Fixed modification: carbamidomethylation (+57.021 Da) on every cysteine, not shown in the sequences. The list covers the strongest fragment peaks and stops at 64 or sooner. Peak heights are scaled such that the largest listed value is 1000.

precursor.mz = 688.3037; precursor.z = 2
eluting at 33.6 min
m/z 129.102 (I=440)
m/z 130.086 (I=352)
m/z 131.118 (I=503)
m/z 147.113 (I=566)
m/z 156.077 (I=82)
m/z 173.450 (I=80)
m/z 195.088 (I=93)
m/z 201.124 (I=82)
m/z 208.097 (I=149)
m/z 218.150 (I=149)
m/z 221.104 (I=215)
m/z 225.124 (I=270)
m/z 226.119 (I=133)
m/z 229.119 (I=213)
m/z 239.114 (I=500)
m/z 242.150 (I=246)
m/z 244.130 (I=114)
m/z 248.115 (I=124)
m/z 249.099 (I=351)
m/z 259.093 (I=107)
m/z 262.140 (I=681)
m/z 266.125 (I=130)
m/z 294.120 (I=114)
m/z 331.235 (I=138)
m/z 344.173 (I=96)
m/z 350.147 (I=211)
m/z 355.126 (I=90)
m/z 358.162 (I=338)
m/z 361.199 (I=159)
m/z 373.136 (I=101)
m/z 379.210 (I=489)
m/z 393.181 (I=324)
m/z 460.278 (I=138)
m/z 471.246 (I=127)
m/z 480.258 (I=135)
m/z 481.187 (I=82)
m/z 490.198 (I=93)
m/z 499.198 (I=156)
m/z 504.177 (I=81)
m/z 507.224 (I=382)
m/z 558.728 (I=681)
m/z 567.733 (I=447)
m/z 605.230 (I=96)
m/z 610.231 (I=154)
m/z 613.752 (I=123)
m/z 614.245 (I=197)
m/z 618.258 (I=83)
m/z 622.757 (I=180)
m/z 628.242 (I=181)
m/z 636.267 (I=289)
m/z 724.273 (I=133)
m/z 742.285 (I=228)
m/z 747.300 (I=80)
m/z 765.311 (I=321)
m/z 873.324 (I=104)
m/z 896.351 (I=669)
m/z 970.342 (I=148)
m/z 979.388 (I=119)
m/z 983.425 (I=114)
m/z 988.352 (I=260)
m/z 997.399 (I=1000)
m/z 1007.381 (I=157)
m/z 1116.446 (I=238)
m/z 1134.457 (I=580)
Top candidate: IQHTMEENMDK (99%)
Chemical formula: C55H90N16O21S2
Theoretical neutral mass: 1374.5908 Da
Precursor mass error: +1.5 ppm
Source protein: Pyruvate synthase (nifJ, D5RD18)
Protein's organism: Fusobacterium nucleatum
Measured neutral mass: 1374.593 Da
Order not fixed by the main ion series: I1-Q2
Peak labels:
m/z 129.102 (I=440) (y1-H2O+)
m/z 130.086 (I=352) (y1-NH3+)
m/z 131.118 (I=503) (unknown)
m/z 147.113 (I=566) (y1+)
m/z 156.077 (I=82) (unknown)
m/z 173.450 (I=80) (unknown)
m/z 195.088 (I=93) (unknown)
m/z 201.124 (I=82) (unknown)
m/z 208.097 (I=149) (unknown)
m/z 218.150 (I=149) (unknown)
m/z 221.104 (I=215) (internal HT-H2O)
m/z 225.124 (I=270) (b2-NH3+)
m/z 226.119 (I=133) (unknown)
m/z 229.119 (I=213) (unknown)
m/z 239.114 (I=500) (internal HT)
m/z 242.150 (I=246) (b2+)
m/z 244.130 (I=114) (y2-H2O+)
m/z 248.115 (I=124) (unknown)
m/z 249.099 (I=351) (unknown)
m/z 259.093 (I=107) (internal EE)
m/z 262.140 (I=681) (y2+)
m/z 266.125 (I=130) (internal QH)
m/z 294.120 (I=114) (unknown)
m/z 331.235 (I=138) (unknown)
m/z 344.173 (I=96) (unknown)
m/z 350.147 (I=211) (unknown)
m/z 355.126 (I=90) (internal EEN-H2O)
m/z 358.162 (I=338) (unknown)
m/z 361.199 (I=159) (b3-H2O+)
m/z 373.136 (I=101) (internal EEN)
m/z 379.210 (I=489) (b3+)
m/z 393.181 (I=324) (y3+)
m/z 460.278 (I=138) (unknown)
m/z 471.246 (I=127) (unknown)
m/z 480.258 (I=135) (b4+)
m/z 481.187 (I=82) (unknown)
m/z 490.198 (I=93) (y4-NH3+)
m/z 499.198 (I=156) (y8++)
m/z 504.177 (I=81) (internal MEEN)
m/z 507.224 (I=382) (y4+)
m/z 558.728 (I=681) (y9-H2O++)
m/z 567.733 (I=447) (y9++)
m/z 605.230 (I=96) (unknown)
m/z 610.231 (I=154) (unknown)
m/z 613.752 (I=123) (unknown)
m/z 614.245 (I=197) (unknown)
m/z 618.258 (I=83) (y5-H2O+)
m/z 622.757 (I=180) (y10-H2O++)
m/z 628.242 (I=181) (unknown)
m/z 636.267 (I=289) (y5+)
m/z 724.273 (I=133) (unknown)
m/z 742.285 (I=228) (unknown)
m/z 747.300 (I=80) (y6-H2O+)
m/z 765.311 (I=321) (y6+)
m/z 873.324 (I=104) (unknown)
m/z 896.351 (I=669) (y7+)
m/z 970.342 (I=148) (unknown)
m/z 979.388 (I=119) (y8-H2O+)
m/z 983.425 (I=114) (b8+)
m/z 988.352 (I=260) (unknown)
m/z 997.399 (I=1000) (y8+)
m/z 1007.381 (I=157) (unknown)
m/z 1116.446 (I=238) (y9-H2O+)
m/z 1134.457 (I=580) (y9+)

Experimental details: Source organism: Fusobacterium nucleatum subsp. nucleatum ATCC 23726. Gel band excision with in-gel trypsin digestion, or reduction/alkylation, acetone precipitation, Lys-C/trypsin digestion of total protein; nanoLC-MS/MS on Orbitrap Fusion ETD with EASY-nLC 1000; MaxQuant label-free quantification. Sample conditions: strain: ATCC 23726; material: cells; genome: NZ_CP028109.1. The protein sample was treated with trypsin for digestion. Spectra from Orbitrap Fusion, fragmentation method HCD.